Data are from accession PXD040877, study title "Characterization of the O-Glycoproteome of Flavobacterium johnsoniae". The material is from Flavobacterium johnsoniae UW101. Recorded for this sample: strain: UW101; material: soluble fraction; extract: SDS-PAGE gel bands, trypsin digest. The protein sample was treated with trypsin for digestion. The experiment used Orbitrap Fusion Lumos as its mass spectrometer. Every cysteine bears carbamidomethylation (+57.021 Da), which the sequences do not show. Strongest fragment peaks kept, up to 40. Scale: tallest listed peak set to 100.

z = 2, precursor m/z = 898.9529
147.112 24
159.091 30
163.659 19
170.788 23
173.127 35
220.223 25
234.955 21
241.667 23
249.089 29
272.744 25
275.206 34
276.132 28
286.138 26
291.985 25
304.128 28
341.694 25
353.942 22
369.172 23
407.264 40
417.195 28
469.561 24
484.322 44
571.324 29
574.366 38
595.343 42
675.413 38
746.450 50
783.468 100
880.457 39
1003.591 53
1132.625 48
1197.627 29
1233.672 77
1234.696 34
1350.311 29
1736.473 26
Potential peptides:
1. LSDTM(ox)TEGTVATWLKK: confident
Modified residues: oxidation on M5 | Theoretical neutral mass: 1795.9026 Da | Mass error: -6.3 ppm | Source protein: Dihydrolipoamide acetyltransferase component of pyruvate dehydrogenase complex (Fjoh_1552, A5FJN7) | Neutral mass: 1795.891 Da | Residues whose order the peaks leave open: L1-T4, G8-V10, W13-L14
Assigned peaks: y1 at 147.112, imm W at 159.091, a2 at 173.127, y2 at 275.206, b4 at 417.195, y4 at 574.366, y5 at 675.413, y6 at 746.450, y9 at 1003.591, y10 at 1132.625, y11 at 1233.672